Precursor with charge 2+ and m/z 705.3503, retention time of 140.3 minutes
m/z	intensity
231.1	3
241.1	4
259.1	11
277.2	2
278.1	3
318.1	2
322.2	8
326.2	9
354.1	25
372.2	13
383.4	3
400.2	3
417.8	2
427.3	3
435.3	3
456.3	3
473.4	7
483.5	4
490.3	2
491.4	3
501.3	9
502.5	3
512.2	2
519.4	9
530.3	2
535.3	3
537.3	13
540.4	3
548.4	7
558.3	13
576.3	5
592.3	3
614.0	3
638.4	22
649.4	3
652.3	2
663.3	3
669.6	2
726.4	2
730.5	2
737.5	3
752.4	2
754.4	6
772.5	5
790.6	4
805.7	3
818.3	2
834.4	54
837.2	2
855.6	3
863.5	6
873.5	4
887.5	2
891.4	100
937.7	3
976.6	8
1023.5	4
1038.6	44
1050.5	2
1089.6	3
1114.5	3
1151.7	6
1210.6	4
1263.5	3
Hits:
#1 EEIFGPVTC[Carbamidomethyl]VMK | 99%
Modified residues: carbamidomethylation on C9; Matched intensity: 72%; Bonds covered: 8 of 11; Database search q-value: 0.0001; Source protein: Aldehyde dehydrogenase family protein (CGC20_26690, A0A3S7WZ18); Position in protein: 395-406; Neutral mass: 1408.686 Da
Annotation: 278.1 -> y2, 537.3 -> y4, 638.4 -> y5, 737.5 -> y6, 834.4 -> y7, 891.4 -> y8, 1038.6 -> y9, 1151.7 -> y10, 259.1 -> b2, 372.2 -> b3, 519.4 -> b4, 576.3 -> b5, 772.5 -> b7, 241.1 -> b2-H2O, 354.1 -> b3-H2O, 501.3 -> b4-H2O, 558.3 -> b5-H2O, 754.4 -> b7-H2O, 855.6 -> b8-H2O, 1114.5 -> b10-H2O, 231.1 -> a2, 491.4 -> a4, 548.4 -> a5

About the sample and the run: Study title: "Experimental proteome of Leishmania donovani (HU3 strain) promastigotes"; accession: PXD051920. Taxon: Leishmania donovani. Experimental condition: strain: HU3; material: promastigote cells; time: mid-logarithmic growth phase; medium: RPMI with 10% fetal bovine serum and hemin. Enzyme used for proteolysis: trypsin. The spectra were recorded on LTQ Orbitrap Velos. Low-resolution MS/MS; allow 0.5 m/z on fragment masses.